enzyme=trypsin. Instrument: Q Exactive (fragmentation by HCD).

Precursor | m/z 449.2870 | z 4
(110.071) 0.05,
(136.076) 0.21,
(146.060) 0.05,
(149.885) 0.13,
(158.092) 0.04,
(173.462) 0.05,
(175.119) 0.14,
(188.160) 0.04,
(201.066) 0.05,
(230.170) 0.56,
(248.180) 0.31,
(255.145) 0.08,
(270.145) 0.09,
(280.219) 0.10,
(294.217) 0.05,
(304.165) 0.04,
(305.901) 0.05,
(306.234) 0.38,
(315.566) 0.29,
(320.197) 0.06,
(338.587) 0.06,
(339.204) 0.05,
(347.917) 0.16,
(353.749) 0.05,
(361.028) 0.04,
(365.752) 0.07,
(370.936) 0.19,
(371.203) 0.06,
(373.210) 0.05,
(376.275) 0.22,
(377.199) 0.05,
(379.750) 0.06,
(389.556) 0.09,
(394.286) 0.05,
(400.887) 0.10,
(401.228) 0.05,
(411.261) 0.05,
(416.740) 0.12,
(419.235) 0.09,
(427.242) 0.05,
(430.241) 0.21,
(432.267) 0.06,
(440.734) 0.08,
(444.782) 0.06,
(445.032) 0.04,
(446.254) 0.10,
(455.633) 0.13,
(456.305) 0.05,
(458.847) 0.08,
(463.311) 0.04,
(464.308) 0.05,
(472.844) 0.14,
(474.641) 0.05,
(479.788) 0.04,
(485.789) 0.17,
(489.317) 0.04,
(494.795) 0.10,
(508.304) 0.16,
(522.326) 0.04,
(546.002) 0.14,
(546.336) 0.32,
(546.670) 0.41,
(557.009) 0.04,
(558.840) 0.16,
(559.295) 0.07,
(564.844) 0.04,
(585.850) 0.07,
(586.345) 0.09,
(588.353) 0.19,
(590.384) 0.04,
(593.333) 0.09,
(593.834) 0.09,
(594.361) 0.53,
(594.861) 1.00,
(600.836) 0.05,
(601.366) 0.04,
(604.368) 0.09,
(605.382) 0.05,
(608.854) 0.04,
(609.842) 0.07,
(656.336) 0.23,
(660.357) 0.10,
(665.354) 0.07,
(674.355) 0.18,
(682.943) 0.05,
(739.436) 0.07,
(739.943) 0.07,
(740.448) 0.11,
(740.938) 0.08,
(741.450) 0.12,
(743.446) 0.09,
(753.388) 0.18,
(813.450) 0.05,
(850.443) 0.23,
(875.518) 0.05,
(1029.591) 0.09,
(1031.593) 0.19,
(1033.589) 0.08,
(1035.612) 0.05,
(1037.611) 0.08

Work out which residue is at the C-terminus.
Arginine, symbol R.

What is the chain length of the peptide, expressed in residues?
It contains 10 residues.

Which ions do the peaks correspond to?
y1 +R at 175.119, y4 +TGP at 430.241, y6 +PE at 656.336, y7 +P at 753.388, y7++ at 377.199, y8 +P at 850.443, b1++ +[+229.1629]-K[+229.1629] at 294.217, b2++ +K[+229.1629] at 472.844, b2+++ at 315.566, b3+++ +P at 347.917, b6++ +PPE at 682.943, b6+++ at 455.633, b7+++ +T at 489.317, y1-NH3 at 158.092, y2-NH3 at 255.145, parent-H2O++++ at 444.782, parent-NH3++++ at 445.032, tag ion at 230.170

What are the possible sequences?
[+229.1629]-K[+229.1629]K[+229.1629]PPPETGPR
Assignment confidence: almost certain

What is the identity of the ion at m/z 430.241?
The ion observed at m/z 430.241 is y4. It represents the last 4 residues (TGPR), charge 1+.

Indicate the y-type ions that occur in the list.
y1, y4, y6, y7 and y8.

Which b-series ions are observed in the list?
b1, b2, b3, b6 and b7.